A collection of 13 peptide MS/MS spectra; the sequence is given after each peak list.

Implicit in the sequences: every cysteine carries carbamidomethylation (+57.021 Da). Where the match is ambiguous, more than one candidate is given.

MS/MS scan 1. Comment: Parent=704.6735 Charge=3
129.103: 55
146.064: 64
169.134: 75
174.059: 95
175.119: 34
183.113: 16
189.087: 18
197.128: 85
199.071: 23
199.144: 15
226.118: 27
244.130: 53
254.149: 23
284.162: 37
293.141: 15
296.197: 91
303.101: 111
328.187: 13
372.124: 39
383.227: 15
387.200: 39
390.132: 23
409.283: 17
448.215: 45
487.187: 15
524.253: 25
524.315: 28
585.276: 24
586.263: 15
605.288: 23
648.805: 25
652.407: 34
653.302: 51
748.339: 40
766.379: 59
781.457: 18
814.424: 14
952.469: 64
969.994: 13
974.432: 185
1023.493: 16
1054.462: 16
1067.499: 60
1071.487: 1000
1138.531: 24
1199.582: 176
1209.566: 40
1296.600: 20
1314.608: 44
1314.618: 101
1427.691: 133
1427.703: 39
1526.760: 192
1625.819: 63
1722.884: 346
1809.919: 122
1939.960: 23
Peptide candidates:
* [Acetyl]-MESPVVLDKPPEYHGSER	99%
Modifications: acetylation on the N-terminus
Calculated mass: 2110.9994 Da
Species: Trichoplusia ni
Identified fragments:
ion	m/z
a1	146.064
int. PV-28	169.134
b1	174.059
y1	175.119
int. PV	197.128
int. VV	199.144
int. DK	244.130
int. SPV	284.162
y5^2+	293.141
int. PVV	296.197
b2	303.101
int. VLD	328.187
b3-18	372.124
int. SPVV	383.227
b3	390.132
int. PVVL	409.283
y4	448.215
b4	487.187
y5	585.276
y11-18^2+	648.805
int. PVVLDK	652.407
y6	748.339
y8	974.432
y9-17	1054.462
y9	1071.487
y10	1199.582
y11-18	1296.600
y11	1314.608
y12	1427.691
y13	1526.760
y14	1625.819
y15	1722.884
y16	1809.919

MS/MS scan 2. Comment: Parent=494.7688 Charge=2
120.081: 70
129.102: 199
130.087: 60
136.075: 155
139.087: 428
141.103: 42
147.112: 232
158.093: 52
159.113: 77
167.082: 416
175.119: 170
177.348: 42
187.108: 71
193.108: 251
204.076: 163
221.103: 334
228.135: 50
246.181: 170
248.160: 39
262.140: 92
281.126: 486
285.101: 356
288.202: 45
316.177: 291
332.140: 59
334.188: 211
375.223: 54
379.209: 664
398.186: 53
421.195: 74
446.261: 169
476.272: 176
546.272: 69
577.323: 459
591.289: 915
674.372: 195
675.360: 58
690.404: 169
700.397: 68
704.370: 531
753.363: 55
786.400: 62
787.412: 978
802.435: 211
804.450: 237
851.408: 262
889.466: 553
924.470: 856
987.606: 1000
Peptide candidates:
* VSQDLALDK	90%
Modifications: none
Calculated mass: 987.5237 Da
Species: Trichoplusia ni
Identified fragments:
ion	m/z
y1-18	129.102
y1-17	130.087
y1	147.112
a2	159.113
b2	187.108
y2	262.140
y3	375.223
y4	446.261
y6	674.372
y7	802.435
y8	889.466

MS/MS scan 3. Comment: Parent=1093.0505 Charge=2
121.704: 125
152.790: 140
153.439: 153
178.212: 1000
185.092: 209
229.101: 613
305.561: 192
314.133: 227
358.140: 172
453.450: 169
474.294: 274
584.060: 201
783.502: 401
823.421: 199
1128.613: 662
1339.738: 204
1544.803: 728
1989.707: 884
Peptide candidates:
* SPEPMVSETVSEEPVIEVVK	90%
Modifications: none
Calculated mass: 2184.0872 Da
Species: Trichoplusia ni
Identified fragments:
ion	m/z
b2	185.092
b3	314.133
y4	474.294
y7	783.502
y10	1128.613
y14	1544.803

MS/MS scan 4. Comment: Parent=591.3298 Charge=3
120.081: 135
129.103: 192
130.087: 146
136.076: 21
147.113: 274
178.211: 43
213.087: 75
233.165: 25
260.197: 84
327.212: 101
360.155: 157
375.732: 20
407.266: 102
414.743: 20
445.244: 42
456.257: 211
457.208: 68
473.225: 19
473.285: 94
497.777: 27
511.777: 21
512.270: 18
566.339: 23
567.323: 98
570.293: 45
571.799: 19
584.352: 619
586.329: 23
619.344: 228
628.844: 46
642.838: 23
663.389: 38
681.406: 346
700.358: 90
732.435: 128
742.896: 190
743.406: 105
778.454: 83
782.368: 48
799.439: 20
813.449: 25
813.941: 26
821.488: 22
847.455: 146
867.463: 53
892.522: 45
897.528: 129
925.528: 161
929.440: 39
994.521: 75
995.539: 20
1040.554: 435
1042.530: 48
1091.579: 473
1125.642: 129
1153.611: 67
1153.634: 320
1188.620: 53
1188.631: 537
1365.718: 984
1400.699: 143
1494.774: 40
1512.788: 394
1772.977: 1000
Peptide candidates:
* RGIEKPPFDLPDFIK	99%
Modifications: none
Calculated mass: 1770.9669 Da
Identified fragments:
ion	m/z
immonium F	120.081
y1-18	129.103
y1-17	130.087
y1	147.113
int. PD	213.087
y2	260.197
b3	327.212
int. PFD	360.155
y3	407.266
b4	456.257
int. PPFD	457.208
b9-18^2+	511.777
b9-17^2+	512.270
b5-18	566.339
b5-17	567.323
int. PPFDL	570.293
b5	584.352
y5	619.344
b6-18	663.389
b6	681.406
y6	732.435
b7	778.454
y14-18^2+	799.439
y7	847.455
a8	897.528
b8	925.528
y8	994.521
b9	1040.554
y9	1091.579
a10	1125.642
b10	1153.634
y10	1188.631
b12	1365.718
b13-18	1494.774
b13	1512.788

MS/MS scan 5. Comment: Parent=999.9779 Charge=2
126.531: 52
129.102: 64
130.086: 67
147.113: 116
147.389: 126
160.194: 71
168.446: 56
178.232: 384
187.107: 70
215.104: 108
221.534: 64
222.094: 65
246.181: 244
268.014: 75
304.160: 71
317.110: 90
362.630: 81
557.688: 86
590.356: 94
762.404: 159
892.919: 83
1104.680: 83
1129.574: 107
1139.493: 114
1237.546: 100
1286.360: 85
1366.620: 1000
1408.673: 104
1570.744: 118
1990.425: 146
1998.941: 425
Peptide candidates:
* VDLTYDYMHVGDSASVVK	90%
Modifications: none
Calculated mass: 1997.9404 Da
Identified fragments:
ion	m/z
y1-18	129.102
y1-17	130.086
y1	147.113
a2	187.107
b2	215.104
y2	246.181
y6	590.356
y8	762.404
y16^2+	892.919
y11	1129.574
b10	1237.546
y14	1570.744

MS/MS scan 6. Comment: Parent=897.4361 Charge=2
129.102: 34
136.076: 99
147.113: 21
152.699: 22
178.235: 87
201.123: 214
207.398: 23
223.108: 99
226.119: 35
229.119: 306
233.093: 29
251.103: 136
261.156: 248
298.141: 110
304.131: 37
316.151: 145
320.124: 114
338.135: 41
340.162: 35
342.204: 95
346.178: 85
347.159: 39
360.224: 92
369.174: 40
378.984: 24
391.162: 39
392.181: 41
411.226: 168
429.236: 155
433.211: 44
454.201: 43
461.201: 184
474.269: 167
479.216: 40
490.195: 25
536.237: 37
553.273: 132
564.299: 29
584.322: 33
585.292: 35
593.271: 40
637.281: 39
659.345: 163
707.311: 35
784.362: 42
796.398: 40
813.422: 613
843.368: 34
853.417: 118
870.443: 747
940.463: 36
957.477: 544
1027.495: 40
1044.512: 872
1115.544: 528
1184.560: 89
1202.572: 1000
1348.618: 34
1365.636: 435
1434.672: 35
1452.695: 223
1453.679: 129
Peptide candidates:
* LDISYSASSGPGGQNVNK	99%
Modifications: none
Calculated mass: 1792.8592 Da
Species: Trichoplusia ni
Identified fragments:
ion	m/z
y1-18	129.102
immonium Y	136.076
y1	147.113
a2	201.123
int. SY-28	223.108
b2	229.119
int. SY-18	233.093
int. SY	251.103
y2	261.156
int. DIS-18	298.141
int. DIS	316.151
int. SYS-18	320.124
int. SYS	338.135
int. PGGQ	340.162
b3	342.204
y3	360.224
b4-18	411.226
b4	429.236
y4	474.269
int. DISY	479.216
int. PGGQNV	553.273
y5-17	585.292
y13-17^2+	593.271
y6	659.345
y8-17	796.398
y8	813.422
y9-17	853.417
y9	870.443
y10	957.477
y11	1044.512
y12	1115.544
y13-18	1184.560
y13	1202.572
y14-17	1348.618
y14	1365.636

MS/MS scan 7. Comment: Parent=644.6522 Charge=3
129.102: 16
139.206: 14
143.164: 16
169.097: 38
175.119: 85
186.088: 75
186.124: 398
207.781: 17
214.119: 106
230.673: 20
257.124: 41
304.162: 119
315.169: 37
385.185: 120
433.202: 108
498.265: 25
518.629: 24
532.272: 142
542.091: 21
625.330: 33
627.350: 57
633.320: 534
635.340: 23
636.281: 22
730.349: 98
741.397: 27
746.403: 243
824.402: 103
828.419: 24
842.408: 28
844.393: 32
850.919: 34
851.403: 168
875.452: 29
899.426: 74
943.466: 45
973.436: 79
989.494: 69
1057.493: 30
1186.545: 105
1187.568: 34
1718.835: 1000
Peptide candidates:
* NVASRNVSDNELTVEER	99%
Modifications: none
Calculated mass: 1930.9344 Da
Identified fragments:
ion	m/z
y1	175.119
a2	186.124
b2	214.119
y2	304.162
y3	433.202
y4	532.272
y5	633.320
b7	741.397
y6	746.403
y14^2+	824.402
b8	828.419
y15-18^2+	850.919
y15-17^2+	851.403
y7	875.452
b9	943.466
y8	989.494
b10	1057.493
b11	1186.545
y15	1718.835

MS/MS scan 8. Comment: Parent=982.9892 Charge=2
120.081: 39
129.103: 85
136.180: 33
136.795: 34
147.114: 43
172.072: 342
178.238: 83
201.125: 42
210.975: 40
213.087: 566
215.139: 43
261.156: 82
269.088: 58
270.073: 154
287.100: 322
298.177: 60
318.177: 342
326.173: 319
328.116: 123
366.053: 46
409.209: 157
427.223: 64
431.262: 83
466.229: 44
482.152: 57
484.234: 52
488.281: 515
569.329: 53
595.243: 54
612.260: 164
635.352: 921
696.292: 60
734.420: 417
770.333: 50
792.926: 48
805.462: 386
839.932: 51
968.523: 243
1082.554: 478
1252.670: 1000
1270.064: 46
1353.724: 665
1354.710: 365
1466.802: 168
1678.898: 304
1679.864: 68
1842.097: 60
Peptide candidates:
* NGDPDLTGLNYAVFGLGNK	99%
Modifications: none
Calculated mass: 1963.9640 Da
Species: Trichoplusia ni
Identified fragments:
ion	m/z
immonium F	120.081
y1-18	129.103
y1	147.114
b2	172.072
int. DP	213.087
int. LT	215.139
y2	261.156
b3-18	269.088
b3-17	270.073
b3	287.100
y3	318.177
int. PDL	326.173
int. DPD	328.116
int. PDLT	427.223
y4	431.262
b5-17	482.152
y5	488.281
b6-17	595.243
b6	612.260
y6	635.352
y7	734.420
b8	770.333
y8	805.462
y9	968.523
y10	1082.554
y12	1252.670
y13	1353.724
y14	1466.802

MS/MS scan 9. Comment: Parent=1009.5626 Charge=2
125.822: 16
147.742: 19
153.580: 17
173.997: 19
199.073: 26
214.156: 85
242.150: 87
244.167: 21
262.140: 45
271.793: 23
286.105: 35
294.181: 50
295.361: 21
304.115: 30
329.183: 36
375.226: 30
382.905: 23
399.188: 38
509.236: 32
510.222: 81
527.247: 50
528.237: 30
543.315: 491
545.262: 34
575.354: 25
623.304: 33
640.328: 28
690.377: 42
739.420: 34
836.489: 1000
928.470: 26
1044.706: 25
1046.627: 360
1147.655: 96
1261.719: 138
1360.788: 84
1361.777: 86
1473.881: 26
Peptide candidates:
* QLSESIVNTPLPPVPALDK	99%
Modifications: none
Calculated mass: 2017.1096 Da
Identified fragments:
ion	m/z
a2	214.156
b2	242.150
y2	262.140
int. SES-18	286.105
int. PPV	294.181
int. SES	304.115
b3	329.183
y3	375.226
b5-18	527.247
y5	543.315
b5	545.262
int. PPVPAL	575.354
b6-18	640.328
y8	836.489
y10	1046.627
y12	1261.719
y13	1360.788
y14	1473.881

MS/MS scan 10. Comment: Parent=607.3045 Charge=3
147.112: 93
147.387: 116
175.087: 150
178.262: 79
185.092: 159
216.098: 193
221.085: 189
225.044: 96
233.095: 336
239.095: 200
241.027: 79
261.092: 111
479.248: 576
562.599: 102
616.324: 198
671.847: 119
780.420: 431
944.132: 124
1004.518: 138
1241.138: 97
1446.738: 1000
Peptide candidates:
* EMISQVQSHYTGQAIK	90%
Modifications: none
Calculated mass: 1818.8934 Da
Identified fragments:
ion	m/z
y1	147.112
int. SQ	216.098
a2	233.095
b2	261.092
y11^2+	616.324
y12-17^2+	671.847
y7	780.420
y9	1004.518
y13	1446.738

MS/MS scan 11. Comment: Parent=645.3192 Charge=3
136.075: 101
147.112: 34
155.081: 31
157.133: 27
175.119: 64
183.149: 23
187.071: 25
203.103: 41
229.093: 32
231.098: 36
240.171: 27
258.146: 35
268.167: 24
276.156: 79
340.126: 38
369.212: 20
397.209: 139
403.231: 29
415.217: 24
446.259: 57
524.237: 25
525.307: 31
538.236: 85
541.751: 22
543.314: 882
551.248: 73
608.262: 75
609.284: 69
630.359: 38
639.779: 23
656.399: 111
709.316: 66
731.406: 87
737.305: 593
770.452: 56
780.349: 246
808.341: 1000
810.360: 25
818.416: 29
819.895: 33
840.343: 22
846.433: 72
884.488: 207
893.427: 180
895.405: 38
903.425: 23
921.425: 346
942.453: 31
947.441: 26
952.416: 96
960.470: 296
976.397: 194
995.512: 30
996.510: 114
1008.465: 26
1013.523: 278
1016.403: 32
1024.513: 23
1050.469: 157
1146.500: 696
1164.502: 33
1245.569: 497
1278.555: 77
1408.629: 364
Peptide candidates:
* RFSCGEAIENNLPGIEK	99%
Modifications: only the fixed ones
Calculated mass: 1932.9364 Da
Species: Trichoplusia ni
Identified fragments:
ion	m/z
y1	147.112
int. PG	155.081
int. GE	187.071
int. NN	229.093
y2-18	258.146
int. LPG	268.167
y2	276.156
int. PGIE	397.209
y4	446.259
y5-18	525.307
y5	543.314
b4	551.248
b5	608.262
b11^2+	639.779
y6	656.399
b6	737.305
y7	770.452
a7	780.349
b7	808.341
y8	884.488
a8	893.427
b8-18	903.425
b8	921.425
y9-18	995.512
y9-17	996.510
y9	1013.523
b9	1050.469
b10-18	1146.500
b10	1164.502
b11	1278.555

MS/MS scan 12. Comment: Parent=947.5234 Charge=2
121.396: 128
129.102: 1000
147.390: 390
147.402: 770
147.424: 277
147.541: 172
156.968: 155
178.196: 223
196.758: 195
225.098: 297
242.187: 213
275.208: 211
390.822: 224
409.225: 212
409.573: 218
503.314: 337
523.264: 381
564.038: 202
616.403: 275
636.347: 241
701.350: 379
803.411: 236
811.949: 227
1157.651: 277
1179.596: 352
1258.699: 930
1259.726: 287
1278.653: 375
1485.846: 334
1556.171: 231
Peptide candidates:
* ALSHNITNQAEVIDLKK	99%
Modifications: none
Calculated mass: 1893.0320 Da
Species: Trichoplusia ni
Identified fragments:
ion	m/z
y1-18	129.102
int. SH	225.098
int. LK	242.187
y2	275.208
b4	409.225
y4	503.314
b5	523.264
y5	616.403
b6	636.347
y14^2+	811.949
y10	1157.651
b11	1179.596
y11	1258.699
b12	1278.653
y13	1485.846

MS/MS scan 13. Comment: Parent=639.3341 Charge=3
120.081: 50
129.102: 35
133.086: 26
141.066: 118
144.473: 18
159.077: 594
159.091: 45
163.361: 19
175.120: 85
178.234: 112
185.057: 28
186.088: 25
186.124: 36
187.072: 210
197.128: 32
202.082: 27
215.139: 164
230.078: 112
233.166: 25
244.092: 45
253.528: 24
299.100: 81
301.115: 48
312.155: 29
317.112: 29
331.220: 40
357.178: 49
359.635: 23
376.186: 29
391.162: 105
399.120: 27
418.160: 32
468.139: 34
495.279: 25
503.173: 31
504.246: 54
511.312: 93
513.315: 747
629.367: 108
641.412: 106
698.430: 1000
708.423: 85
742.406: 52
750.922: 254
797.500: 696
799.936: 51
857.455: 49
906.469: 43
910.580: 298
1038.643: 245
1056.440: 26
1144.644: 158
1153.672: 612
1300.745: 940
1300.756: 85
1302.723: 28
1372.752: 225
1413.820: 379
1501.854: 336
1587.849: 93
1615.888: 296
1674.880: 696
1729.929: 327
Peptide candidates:
* DANDSLFDQLVGKPQLR	99%
Modifications: none
Calculated mass: 1914.9799 Da
Species: Trichoplusia ni
Identified fragments:
ion	m/z
immonium F	120.081
a2	159.077
y1	175.120
int. AN	186.088
int. GK	186.124
b2	187.072
int. ND-28	202.082
int. ND	230.078
int. DQ	244.092
int. NDS-18	299.100
b3	301.115
int. NDS	317.112
int. DQL	357.178
int. LFD	376.186
int. FDQ	391.162
b4-17	399.120
b5	503.173
int. LFDQ	504.246
y9-17^2+	511.312
y4	513.315
y5	641.412
y6	698.430
y7	797.500
y14-17^2+	799.936
y8	910.580
y9	1038.643
y10	1153.672
y11	1300.745
y12	1413.820
y14	1615.888
y15	1729.929

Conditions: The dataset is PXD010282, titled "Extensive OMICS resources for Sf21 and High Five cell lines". Species in the dataset: Spodoptera frugiperda and Trichoplusia ni. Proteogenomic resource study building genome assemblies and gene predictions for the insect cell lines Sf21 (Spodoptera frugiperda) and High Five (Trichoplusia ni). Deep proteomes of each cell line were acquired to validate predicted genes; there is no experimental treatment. The proteins were cleaved with trypsin. Charge deconvolution was applied to those fragments whose charge was readable.